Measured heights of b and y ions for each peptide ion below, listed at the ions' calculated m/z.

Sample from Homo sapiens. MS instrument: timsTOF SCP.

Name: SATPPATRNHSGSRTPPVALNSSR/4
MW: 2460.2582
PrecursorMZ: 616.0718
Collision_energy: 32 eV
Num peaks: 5
260.12 984 b3
463.23 999 y4
647.35 925 y6
843.47 543 y8
943.48 925 b19^2

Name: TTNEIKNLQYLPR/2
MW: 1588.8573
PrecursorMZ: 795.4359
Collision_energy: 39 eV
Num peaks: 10
272.17 999 y2
385.26 514 y3
446.19 961 b4
548.32 771 y4
559.27 590 b5
676.38 676 y5
687.37 209 b6
903.50 542 y7
1144.68 105 y9
1273.73 552 y10

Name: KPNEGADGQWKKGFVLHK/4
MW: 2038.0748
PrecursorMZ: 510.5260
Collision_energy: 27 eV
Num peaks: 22
284.17 999 y2
299.15 602 b6^2
397.26 634 y3
414.76 410 y7^2
469.24 685 b4
496.32 538 y4
526.26 672 b5
571.85 634 y9^2
597.30 551 b6
606.29 403 b11^2
635.87 506 y10^2
664.39 391 y11^2
700.41 474 y6
712.33 333 b7
721.90 378 y12^2
769.35 397 b8
772.39 263 b14^2
785.93 416 y14^2
828.51 333 y7
897.41 211 b9
907.47 468 y16^2
956.60 64 y8

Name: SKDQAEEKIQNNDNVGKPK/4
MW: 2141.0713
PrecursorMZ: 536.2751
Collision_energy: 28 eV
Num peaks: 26
216.13 542 b2
244.17 945 y2
264.68 575 y5^2
331.16 322 b3
372.26 644 y3
379.21 226 y7^2
394.67 279 b7^2
429.28 585 y4
458.72 489 b8^2
459.22 188 b4
515.26 311 b9^2
528.35 999 y5
530.26 129 b5
579.29 220 b10^2
613.83 48 y11^2
636.31 467 b11^2
642.39 285 y6
659.30 118 b6
693.34 274 b12^2
750.85 473 b13^2
757.42 387 y7
788.34 301 b7
807.87 258 b14^2
871.46 290 y8
916.44 188 b8
963.98 285 y17^2

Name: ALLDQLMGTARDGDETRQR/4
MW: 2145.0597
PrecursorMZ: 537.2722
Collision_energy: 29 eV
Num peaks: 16
280.67 843 y4^2
298.21 390 b3
303.18 588 y2
345.19 439 y5^2
413.24 475 b4
431.21 999 y7^2
541.30 78 b5
560.33 376 y4
643.33 369 b12^2
652.82 503 y11^2
681.33 567 y12^2
689.37 78 y5
746.85 581 y13^2
804.40 184 y6
844.40 475 b16^2
924.93 411 y16^2

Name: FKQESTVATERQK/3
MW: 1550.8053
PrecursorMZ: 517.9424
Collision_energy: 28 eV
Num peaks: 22
275.17 171 y2
276.17 164 b2
280.66 283 y4^2
366.70 307 y6^2
431.27 150 y3
466.76 80 y8^2
533.27 255 b4
560.32 133 y4
574.80 318 y10^2
620.30 171 b5
638.83 356 y11^2
639.33 360 b11^2
661.36 999 y5
702.88 272 y12^2
703.36 119 b12^2
721.35 182 b6
732.40 133 y6
820.42 101 b7
831.47 31 y7
932.52 38 y8
1019.55 238 y9
1277.65 38 b11